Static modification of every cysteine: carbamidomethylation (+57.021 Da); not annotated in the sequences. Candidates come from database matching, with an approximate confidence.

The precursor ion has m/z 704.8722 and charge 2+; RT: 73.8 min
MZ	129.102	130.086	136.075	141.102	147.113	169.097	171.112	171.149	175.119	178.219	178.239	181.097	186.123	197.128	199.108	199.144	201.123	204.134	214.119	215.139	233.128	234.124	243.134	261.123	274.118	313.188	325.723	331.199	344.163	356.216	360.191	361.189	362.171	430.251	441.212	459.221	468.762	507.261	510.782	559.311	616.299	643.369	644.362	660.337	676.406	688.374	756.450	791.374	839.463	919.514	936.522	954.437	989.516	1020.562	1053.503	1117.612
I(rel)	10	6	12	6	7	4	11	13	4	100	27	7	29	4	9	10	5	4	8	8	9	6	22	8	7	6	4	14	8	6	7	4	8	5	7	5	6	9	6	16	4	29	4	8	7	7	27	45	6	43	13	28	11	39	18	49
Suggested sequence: GSFPTYLGRPWK
Probability: 99%
Mods: none
Molecular formula: C68H97N17O16
Theoretical neutral mass: 1407.7299 Da
Mass error: -0.1 ppm
Backbone bonds with an ion: 6 of 11
Peak assignments:
129.102 y1-H2O
130.086 y1-NH3
136.075 immonium Y
147.113 y1
274.118 b3-H2O
344.163 int. PTY-H2O
362.171 int. PTY
510.782 y8++
559.311 y9++
643.369 y5
688.374 int. PTYLGR
756.450 y6
919.514 y7
1020.562 y8
1117.612 y9
Likely also present: ELIVYPTGETMR/2 at m/z 704.86, with y1 175.119, b2 243.134, b3 356.216, y7 791.374, y8 954.437, y9 1053.503

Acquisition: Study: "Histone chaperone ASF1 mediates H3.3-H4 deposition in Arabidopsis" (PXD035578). Sample from Arabidopsis thaliana. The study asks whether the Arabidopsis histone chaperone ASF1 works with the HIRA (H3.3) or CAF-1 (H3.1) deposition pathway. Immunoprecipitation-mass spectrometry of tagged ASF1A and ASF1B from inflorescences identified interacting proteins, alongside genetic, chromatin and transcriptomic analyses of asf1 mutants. Recorded for this sample: strain: Col-0; method: IP-MS, 140 min gradient, Orbitrap. The protease here was trypsin. MS2 fragmentation method: HCD.